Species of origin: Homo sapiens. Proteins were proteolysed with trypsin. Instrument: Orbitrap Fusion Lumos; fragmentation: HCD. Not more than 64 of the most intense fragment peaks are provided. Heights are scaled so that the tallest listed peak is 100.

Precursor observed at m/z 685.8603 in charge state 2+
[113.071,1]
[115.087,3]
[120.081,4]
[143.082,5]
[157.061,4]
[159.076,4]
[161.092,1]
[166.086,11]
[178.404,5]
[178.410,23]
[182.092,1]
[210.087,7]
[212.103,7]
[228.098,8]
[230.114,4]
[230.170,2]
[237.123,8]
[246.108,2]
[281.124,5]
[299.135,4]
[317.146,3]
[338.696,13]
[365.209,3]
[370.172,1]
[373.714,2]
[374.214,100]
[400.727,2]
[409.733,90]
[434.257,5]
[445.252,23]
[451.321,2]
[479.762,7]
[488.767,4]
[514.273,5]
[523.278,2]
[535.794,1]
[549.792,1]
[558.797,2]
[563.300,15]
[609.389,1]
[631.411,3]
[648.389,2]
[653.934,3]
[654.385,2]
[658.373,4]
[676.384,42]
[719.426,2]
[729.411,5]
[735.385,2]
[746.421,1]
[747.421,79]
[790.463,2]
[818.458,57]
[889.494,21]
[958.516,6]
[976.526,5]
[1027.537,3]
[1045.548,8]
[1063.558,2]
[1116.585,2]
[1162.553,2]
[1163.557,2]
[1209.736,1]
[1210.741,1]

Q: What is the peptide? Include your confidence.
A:
#1 (+304.21)-EELAAASSAAF 99%

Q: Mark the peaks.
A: 166.086 y(1); 237.123 y(2); 434.257 b(1); 563.300 b(2); 676.384 b(3); 747.421 b(4); 818.458 b(5); 889.494 b(6); 976.526 b(7); 1063.558 b(8); 658.373 b(3)-H2O; 729.411 b(4)-H2O; 958.516 b(7)-H2O; 1045.548 b(8)-H2O; 1116.585 b(9)-H2O; 648.389 a(3); 719.426 a(4); 790.463 a(5); 115.087 int(AA-CO); 143.082 int(AA); 159.076 int(AS); 212.103 int(AAS-H2O); 228.098 int(ASS-H2O); 230.114 int(AAS); 246.108 int(ASS); 317.146 int(AASS); 120.081 imm. F

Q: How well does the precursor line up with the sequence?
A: Expected m/z 685.8598; deviation +0.8 ppm.